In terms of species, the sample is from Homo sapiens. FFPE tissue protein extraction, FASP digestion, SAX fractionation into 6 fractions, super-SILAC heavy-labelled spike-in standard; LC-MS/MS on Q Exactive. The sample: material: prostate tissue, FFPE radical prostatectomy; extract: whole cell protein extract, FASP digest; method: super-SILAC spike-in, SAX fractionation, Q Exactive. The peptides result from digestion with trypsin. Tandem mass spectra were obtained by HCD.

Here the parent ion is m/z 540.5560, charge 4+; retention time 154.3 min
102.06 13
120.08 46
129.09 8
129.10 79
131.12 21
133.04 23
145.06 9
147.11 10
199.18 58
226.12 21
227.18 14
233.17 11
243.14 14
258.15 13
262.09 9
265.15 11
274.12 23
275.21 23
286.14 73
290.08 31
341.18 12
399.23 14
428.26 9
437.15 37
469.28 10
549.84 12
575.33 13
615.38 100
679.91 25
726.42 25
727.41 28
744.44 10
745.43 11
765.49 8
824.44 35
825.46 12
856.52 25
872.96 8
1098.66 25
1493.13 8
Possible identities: {"DGIILC[Carbamidomethyl]EFINKLQPGSVKK": "99%"}
Formula: C97H163N25O28S; Mass error: +6.0 ppm; Bond coverage: 9 of 18; From protein: Calponin-1 (CNN1, P51911); Protein positions: 56-74; Taxon: Homo sapiens; Order not shown by the fragments: D1-I3, C6-E7, F8-I9, N10-K11, L12-Q13, P14-V17
Labelled peaks: y1 at 147.11, y2 at 275.21, y6 at 615.38, y8 at 856.52, y10 at 1098.66, y10++ at 549.84, y12++ at 679.91, y14++ at 824.44, b3 at 286.14, b4 at 399.23, y1-H2O at 129.10, y7-NH3 at 726.42, a2 at 145.06, a3 at 258.15, int. II-CO at 199.18, int. QP at 226.12, int. II at 227.18, int. NK at 243.14, int. C[Carbamidomethyl]E-CO at 262.09, int. LC[Carbamidomethyl] at 274.12, int. C[Carbamidomethyl]E at 290.08, int. PGSV at 341.18, int. C[Carbamidomethyl]EF at 437.15, int. PGSVK at 469.28, Imm-E at 102.06, Imm-F at 120.08, Imm-C(cam) at 133.04